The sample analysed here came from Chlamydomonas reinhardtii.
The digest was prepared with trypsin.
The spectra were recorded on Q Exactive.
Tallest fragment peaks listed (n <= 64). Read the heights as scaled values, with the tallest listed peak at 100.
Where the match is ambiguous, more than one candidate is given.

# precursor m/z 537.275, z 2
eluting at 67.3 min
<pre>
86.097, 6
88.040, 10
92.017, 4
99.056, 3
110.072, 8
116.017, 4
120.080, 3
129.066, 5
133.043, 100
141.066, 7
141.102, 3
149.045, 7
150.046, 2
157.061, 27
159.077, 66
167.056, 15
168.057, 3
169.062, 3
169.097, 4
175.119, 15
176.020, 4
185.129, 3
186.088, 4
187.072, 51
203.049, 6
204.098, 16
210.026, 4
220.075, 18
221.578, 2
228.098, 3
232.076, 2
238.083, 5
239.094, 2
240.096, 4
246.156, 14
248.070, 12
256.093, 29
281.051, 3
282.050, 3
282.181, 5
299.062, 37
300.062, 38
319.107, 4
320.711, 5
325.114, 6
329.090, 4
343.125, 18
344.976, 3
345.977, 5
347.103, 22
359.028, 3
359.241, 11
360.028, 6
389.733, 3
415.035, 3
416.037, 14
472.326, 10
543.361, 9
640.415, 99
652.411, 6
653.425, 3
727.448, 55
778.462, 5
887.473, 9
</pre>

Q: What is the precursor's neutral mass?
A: That works out to 1072.535 Da: (m/z − 1.00728) × 2.

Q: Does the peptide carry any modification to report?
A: Yes, it carries carbamidomethylation on C3.

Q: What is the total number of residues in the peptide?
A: 10 residues long.

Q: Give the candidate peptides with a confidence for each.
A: DAC[+57.0215]SPALLAR
How sure: very high, 99%
Also possible: none close

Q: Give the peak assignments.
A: 175.12 is y1+, 246.16 is y2+, 359.24 is y3+, 472.33 is y4+, 543.36 is y5+, 640.42 is y6+, 320.71 is y6++, 727.45 is y7+, 887.47 is y8+, 187.07 is b2+, 347.10 is b3+, 169.06 is b2-H2O+, 329.09 is b3-H2O+, 88.04 is a1+, 159.08 is a2+, 319.11 is a3+, 141.10 is internal PA-CO, 169.10 is internal PA, 185.13 is internal AL, 220.08 is internal C[+57.0215]S-CO, 232.08 is internal AC[+57.0215], 248.07 is internal C[+57.0215]S, 282.18 is internal PAL, 86.10 is imm L/I, 133.04 is imm C(cam)